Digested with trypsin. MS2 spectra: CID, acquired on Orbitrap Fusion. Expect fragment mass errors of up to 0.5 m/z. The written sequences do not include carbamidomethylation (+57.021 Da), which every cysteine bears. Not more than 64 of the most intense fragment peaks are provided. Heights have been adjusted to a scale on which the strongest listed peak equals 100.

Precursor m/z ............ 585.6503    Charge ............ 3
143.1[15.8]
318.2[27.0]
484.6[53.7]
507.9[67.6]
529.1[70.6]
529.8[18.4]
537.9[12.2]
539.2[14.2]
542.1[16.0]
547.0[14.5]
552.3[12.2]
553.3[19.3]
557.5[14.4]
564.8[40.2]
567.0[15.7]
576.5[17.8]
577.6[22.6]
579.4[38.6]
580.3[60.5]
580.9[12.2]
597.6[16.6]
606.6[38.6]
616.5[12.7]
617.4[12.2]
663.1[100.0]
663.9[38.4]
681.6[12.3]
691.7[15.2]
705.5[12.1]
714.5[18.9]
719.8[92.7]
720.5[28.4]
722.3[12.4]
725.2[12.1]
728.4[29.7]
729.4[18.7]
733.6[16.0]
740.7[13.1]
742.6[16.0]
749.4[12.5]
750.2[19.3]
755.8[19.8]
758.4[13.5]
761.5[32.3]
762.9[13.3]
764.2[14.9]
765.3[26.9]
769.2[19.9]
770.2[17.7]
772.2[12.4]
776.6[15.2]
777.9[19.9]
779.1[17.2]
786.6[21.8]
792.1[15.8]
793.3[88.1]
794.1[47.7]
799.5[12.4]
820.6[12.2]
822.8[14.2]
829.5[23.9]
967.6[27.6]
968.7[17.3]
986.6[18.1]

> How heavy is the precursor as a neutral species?
Taking the proton mass 1.00728 off the m/z and then multiplying by 3 gives 1753.929 Da.

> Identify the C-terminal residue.
K = lysine.

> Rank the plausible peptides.
GIM[Oxidation]IIEDPAALNKPEK (high)

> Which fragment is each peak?
728.4 [y6] | 799.5 [y7] | 967.6 [y9] | 484.6 [y9++] | 542.1 [y10++] | 606.6 [y11++] | 663.1 [y12++] | 719.8 [y13++] | 793.3 [y14++] | 529.1 [y14+++] | 318.2 [b3] | 740.7 [b14++] | 143.1 [a2] | 968.7 [y9 M+1]

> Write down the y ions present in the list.
y6, y7, y9, y10, y11, y12, y13 and y14.

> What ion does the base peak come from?
m/z 663.1: y12++, the last 12 residues (IEDPAALNKPEK), charge 2+.

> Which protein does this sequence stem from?
HMG box transcription factor BBX (BBX, Q8WY36), residues 434 to 449.